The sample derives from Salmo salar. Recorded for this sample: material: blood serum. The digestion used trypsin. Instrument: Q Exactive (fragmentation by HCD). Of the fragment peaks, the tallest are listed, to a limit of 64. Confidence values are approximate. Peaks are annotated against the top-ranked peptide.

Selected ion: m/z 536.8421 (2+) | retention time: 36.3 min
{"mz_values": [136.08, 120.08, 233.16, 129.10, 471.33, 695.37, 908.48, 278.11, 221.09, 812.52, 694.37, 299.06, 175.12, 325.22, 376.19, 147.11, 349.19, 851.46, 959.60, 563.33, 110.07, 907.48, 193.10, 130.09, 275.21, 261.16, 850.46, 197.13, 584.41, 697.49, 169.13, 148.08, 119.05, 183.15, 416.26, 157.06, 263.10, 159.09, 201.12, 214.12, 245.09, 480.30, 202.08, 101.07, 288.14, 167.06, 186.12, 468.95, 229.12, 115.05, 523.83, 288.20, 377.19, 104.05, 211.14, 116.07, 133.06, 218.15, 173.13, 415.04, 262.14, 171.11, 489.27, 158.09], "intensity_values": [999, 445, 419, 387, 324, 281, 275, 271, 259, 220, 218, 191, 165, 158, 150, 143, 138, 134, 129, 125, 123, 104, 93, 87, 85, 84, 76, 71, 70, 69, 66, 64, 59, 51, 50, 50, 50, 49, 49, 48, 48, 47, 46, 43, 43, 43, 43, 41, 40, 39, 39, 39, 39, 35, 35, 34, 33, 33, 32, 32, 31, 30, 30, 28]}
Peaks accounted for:
ion	m/z
y1	147.11
y2	275.21
y4	471.33
y5	584.41
y6	697.49
y7	812.52
y8	959.60
y8²⁺	480.30
b2	261.16
b3	376.19
b4	489.27
y1-H2O	129.10
y1-NH3	130.09
a2	233.16
internal PVK	325.22
imm F	120.08
Plausible peptides:
1. IFDLLPVKK (prob. 0.99)
Precursor mass error: +0.4 ppm; Backbone bonds with an ion: 7 of 8; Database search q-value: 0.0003; Source protein: Alpha-2-macroglobulin (LOC106612537, A0ABM3FAY5); Position in protein: 634-642; Taxon: Salmo salar